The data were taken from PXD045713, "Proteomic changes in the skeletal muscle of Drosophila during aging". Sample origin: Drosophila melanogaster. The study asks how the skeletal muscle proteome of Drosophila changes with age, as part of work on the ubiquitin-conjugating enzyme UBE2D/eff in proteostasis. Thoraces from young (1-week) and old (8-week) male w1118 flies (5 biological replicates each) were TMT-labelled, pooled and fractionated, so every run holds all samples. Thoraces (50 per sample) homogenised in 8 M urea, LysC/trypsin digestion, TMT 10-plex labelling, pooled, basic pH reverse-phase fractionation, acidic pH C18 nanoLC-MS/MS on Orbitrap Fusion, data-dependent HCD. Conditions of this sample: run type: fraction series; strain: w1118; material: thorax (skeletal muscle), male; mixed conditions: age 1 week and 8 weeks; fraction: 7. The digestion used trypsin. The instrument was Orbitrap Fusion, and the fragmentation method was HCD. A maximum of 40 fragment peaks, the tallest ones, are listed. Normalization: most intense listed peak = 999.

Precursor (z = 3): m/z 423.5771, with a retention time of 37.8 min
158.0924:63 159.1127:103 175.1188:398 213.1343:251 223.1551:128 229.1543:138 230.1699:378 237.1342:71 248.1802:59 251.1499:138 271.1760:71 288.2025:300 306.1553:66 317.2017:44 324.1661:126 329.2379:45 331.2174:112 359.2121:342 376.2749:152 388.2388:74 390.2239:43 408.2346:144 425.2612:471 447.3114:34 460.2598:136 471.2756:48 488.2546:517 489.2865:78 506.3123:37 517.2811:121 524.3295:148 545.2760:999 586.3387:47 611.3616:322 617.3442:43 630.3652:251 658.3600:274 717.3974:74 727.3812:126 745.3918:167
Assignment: [TMT6plex]-EEGLSVHLR, almost certain, 99%
Modified residues: a TMT 6/10/11-plex tag on the N-terminus; Formula: C52[13C]4H94N15[15N]O17; Calculated monoisotopic mass: 1267.7087 Da; Precursor error: +0.6 ppm; Backbone bonds with an ion: 8 of 8; Species: Drosophila melanogaster; Neutral mass: 1267.709 Da
Peak identities: 158.0924 is y1-NH3 | 175.1188 is y1 | 213.1343 is y3++ | 223.1551 is int(HL-CO) | 230.1699 is cleaved tag | 237.1342 is int(VH) | 251.1499 is int(HL) | 271.1760 is y2-NH3 | 288.2025 is y2 | 306.1553 is int(SVH-H2O) | 324.1661 is int(SVH) | 331.2174 is a1 | 359.2121 is b1 | 408.2346 is y3-NH3 | 425.2612 is y3 | 460.2598 is a2 | 488.2546 is b2 | 517.2811 is a3 | 524.3295 is y4 | 545.2760 is b3 | 611.3616 is y5 | 630.3652 is a4 | 658.3600 is b4 | 717.3974 is a5 | 727.3812 is b5-H2O | 745.3918 is b5